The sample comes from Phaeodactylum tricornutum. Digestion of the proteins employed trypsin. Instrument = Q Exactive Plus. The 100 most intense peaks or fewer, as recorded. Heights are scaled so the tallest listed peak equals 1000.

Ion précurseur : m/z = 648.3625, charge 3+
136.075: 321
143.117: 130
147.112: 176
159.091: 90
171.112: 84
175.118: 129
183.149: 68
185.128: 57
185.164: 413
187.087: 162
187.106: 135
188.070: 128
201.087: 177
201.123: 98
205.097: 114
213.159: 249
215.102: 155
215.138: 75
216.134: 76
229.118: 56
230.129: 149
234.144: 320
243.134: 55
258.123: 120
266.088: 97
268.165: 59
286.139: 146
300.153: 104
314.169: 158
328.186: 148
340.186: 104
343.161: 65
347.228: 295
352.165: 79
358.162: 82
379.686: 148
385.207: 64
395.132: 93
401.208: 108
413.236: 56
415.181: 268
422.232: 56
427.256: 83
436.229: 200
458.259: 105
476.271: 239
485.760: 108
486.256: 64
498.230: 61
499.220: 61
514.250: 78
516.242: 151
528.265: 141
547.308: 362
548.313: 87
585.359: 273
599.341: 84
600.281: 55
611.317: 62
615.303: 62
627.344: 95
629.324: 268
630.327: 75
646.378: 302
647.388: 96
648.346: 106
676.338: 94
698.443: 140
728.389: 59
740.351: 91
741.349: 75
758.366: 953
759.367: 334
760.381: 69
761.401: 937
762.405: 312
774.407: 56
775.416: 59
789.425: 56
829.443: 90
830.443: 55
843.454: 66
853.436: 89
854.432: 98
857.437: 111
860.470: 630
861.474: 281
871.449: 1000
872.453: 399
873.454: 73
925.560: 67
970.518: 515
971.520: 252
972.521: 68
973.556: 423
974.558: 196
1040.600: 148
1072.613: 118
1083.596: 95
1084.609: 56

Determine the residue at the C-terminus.
Lysine [K].

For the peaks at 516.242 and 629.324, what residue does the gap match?
Observed difference: 113.082. Matching residue: leucine or isoleucine (L/I). Residue mass: 113.084.

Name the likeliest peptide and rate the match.
* TGNKDIEIVLVDVAELSK - 99%

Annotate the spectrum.
b(8) 871.449
b(7) 758.366
y(7) 761.401
y(8) 860.470
b(9) 970.518
y(9) 973.556
internal-IV-CO 185.164
b(8) iso1 872.453
y(5) 547.308
b(7) iso1 759.367
y(2) 234.144
y(7) iso1 762.405
y(6) 646.378
y(3) 347.228
y(8) iso1 861.474
internal-DVAE 415.181
b(6) 629.324
b(9) iso1 971.520
internal-IV 213.159
y(4) 476.271
b(8)^2 436.229
y(9) iso1 974.558
internal-AE 201.087
y(1) 147.112
internal-VDV 314.169
internal-VD 215.102
b(5) 516.242
y(4)-NH3^2 230.129
internal-LVD 328.186
b(7)^2 379.686
internal-DVA 286.139
internal-VD-CO 187.106
internal-VA-CO 143.117
y(10) 1072.613
b(9)^2 485.760
b(4) 401.208
y(4)-H2O 458.259
internal-VAE 300.153
b(8)-NH3 854.432
internal-LS 201.123
b(10) 1083.596
b(7)-H2O 740.351
b(8)-H2O 853.436
y(5) iso1 548.313
internal-VA 171.112
internal-VLVD 427.256
internal-DIE 358.162
y(2)-H2O 216.134
b(7)-H2O iso1 741.349
b(6) iso1 630.327
internal-IE-CO 215.138
b(8) iso2 873.454
b(9) iso2 972.521
a(8) 843.454
internal-KDIE 486.256
internal-VDVA 385.207
b(6)-H2O 611.317
b(5)-H2O 498.230
b(10) iso1 1084.609
internal-VAEL 413.236
internal-DI 229.118
internal-IE 243.134

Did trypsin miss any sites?
1 found, after K4.